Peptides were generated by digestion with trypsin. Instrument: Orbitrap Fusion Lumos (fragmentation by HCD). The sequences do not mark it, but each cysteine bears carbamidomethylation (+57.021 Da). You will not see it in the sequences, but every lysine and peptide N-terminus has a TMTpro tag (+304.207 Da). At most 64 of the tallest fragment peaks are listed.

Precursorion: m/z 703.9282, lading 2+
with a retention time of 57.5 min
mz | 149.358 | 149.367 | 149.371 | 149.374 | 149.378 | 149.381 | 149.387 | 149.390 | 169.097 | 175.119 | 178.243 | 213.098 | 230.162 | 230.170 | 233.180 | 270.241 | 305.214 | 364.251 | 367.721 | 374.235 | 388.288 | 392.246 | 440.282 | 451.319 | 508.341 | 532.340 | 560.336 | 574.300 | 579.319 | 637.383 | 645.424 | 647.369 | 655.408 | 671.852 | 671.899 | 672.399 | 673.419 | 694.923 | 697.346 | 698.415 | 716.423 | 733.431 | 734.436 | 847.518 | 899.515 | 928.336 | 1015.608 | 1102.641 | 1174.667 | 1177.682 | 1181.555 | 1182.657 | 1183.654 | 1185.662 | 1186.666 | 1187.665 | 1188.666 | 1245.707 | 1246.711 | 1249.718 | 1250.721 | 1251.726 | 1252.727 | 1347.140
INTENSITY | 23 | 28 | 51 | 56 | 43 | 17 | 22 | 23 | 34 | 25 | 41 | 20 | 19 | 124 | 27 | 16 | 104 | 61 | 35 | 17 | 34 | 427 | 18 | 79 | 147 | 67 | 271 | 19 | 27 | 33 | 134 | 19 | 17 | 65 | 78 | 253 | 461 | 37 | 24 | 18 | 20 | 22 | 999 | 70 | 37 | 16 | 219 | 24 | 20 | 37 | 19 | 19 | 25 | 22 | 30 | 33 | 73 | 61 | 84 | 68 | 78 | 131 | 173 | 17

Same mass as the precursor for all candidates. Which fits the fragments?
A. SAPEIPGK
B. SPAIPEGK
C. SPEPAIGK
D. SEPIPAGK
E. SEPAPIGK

B fits best. b and y ions that find a matching peak: 7 for A, 11 for B, 5 for C, 5 for D and 5 for E.

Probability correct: 99%
Matched peaks:
451.319	y1
508.341	y2
637.383	y3
734.436	y4
367.721	y4^2
847.518	y5
1015.608	y7
392.246	b1
560.336	b3
673.419	b4
899.515	b6
716.423	y4-H2O
655.408	b4-H2O
364.251	a1
532.340	a3
645.424	a4
694.923	precursor-H2O^2
169.097	internal-PA
305.214	whole tag